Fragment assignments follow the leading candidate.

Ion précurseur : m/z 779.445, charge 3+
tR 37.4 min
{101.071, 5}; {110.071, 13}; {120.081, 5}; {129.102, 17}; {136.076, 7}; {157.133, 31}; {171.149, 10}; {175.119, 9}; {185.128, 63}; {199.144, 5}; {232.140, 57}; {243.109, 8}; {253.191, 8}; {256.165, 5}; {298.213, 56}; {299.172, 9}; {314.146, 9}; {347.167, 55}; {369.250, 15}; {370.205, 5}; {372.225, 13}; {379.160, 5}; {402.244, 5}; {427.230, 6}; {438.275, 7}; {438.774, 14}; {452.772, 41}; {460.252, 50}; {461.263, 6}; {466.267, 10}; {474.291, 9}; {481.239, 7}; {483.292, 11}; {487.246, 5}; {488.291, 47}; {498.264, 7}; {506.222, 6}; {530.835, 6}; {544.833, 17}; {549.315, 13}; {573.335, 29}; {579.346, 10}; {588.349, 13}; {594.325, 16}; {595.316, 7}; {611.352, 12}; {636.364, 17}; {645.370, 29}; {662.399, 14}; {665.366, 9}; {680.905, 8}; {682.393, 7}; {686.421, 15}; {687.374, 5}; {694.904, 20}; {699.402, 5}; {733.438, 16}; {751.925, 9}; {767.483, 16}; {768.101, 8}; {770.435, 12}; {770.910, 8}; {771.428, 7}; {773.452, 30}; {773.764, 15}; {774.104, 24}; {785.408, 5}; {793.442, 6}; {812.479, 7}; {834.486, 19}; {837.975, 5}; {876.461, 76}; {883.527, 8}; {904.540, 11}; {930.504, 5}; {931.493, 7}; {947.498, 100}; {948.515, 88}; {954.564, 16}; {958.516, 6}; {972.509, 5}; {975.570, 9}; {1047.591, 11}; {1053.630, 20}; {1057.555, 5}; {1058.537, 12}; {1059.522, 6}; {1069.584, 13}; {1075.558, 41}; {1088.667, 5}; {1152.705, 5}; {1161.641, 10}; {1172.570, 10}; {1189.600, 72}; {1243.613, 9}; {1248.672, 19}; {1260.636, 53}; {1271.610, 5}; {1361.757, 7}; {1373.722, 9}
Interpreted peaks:
y1 175.119
y3 402.244
y4 549.315
y5 662.399
y6 733.438
y7 834.486
y9 1047.591
y10 1161.641
y11 1248.672
y12 1361.757
b2 199.144
b7 767.483
b8 904.540
b8^2 452.772
b9 975.570
b9^2 488.291
b10 1088.667
b10^2 544.833
b11^2 588.349
b12^2 645.370
b13^2 694.904
b14^2 751.925
b16^2 837.975
y8-NH3 931.493
b11-H2O^2 579.346
b12-H2O^2 636.364
b15-H2O^2 793.442
a2 171.149
prec-NH3^3 773.764
imm. H 110.071
imm. F 120.081
prec-NH3^3 isotope 774.104
Candidates:
1. VVALRLDHALSNVNTALFLNR | 0.99
Calculated monoisotopic mass: 2335.3124 Da; Bond coverage: 14 of 20; From protein: Corrinoid adenosyltransferase (Amuc_0913, B2UQL0); Position in protein: 143-163; Neutral mass: 2335.313 Da; Residues the ladder does not order: A3-D7, L19-N20

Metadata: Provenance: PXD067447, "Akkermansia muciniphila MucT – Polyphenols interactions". Sample organism: Akkermansia muciniphila ATCC BAA-835. Digestion enzyme: trypsin. Spectra were acquired by HCD fragmentation; the instrument was Orbitrap Exploris 480.